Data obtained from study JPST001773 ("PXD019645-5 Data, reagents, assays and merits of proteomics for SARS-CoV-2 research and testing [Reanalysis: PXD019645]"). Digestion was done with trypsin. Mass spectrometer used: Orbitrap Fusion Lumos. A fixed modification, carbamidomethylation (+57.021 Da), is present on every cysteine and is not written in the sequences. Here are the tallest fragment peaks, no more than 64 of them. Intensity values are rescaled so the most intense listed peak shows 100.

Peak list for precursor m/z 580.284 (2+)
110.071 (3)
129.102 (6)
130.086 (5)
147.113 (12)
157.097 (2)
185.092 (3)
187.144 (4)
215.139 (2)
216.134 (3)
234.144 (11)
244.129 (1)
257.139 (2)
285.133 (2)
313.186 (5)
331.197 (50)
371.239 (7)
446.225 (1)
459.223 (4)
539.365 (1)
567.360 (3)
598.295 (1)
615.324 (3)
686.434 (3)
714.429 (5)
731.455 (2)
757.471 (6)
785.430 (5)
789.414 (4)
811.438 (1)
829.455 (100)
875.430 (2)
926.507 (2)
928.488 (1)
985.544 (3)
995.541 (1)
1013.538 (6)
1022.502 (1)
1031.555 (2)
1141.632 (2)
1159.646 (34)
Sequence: HFIDEELEK
Confidence in the match: probable
Mods: none; Order not shown by the fragments: I3-E8
Annotation:
147.11: y1
875.43: y7
1022.50: y8
285.13: b2
129.10: y1-H2O
130.09: y1-NH3
257.14: a2
110.07: imm. H